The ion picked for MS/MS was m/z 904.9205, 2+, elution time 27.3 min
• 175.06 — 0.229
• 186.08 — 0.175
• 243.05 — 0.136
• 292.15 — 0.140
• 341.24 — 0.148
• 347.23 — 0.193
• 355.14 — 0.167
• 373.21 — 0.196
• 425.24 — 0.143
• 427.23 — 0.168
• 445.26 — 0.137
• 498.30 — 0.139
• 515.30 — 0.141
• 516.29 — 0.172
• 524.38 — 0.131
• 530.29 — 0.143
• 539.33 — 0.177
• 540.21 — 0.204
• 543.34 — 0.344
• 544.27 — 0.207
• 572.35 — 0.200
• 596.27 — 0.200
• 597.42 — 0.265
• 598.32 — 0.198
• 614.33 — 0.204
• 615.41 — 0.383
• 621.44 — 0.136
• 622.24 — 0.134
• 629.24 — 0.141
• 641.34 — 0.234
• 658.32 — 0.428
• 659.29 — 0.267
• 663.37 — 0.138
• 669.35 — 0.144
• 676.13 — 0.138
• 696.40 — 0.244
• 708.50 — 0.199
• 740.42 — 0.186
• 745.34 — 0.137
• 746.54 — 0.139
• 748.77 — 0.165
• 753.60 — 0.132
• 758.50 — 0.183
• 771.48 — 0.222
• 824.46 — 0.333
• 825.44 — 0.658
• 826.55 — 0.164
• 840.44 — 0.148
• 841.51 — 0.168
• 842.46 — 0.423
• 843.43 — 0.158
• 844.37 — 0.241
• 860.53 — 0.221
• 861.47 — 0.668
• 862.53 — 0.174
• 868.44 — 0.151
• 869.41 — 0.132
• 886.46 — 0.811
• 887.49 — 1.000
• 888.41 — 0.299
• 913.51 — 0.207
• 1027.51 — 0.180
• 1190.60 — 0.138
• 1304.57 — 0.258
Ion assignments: 825.44 = y8-NH3, 658.32 = y6, 842.46 = y8, 543.34 = y5, 1304.57 = y12, 641.34 = y6-NH3, 175.06 = y1, 771.48 = y7, 913.51 = y9, 1027.51 = y10, 186.08 = a2, 826.55 = y8-NH3 iso1, 843.43 = y8 iso1, 868.44 = a7, 1190.60 = y11
Peptide: NVYQNYNAAIN[+0.9840]GSSHR
Match confidence: 0.80
Runners-up: none of these (confidence 0.20)
Neutral mass: 1807.826 Da

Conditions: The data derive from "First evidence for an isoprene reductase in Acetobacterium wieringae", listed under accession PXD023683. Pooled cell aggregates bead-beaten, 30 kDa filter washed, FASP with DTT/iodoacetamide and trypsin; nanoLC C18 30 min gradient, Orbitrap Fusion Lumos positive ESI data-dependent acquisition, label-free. Conditions of this sample: organism: enrichment culture (Acetobacterium wieringae and Comamonas sp.); material: cells; medium: H2/bicarbonate minimal medium; treatment: isoprene; time: 10 days. Proteolysis: trypsin. Fragment spectra were generated by HCD and measured on Orbitrap Fusion Lumos. Fragment tolerance: 0.5 m/z.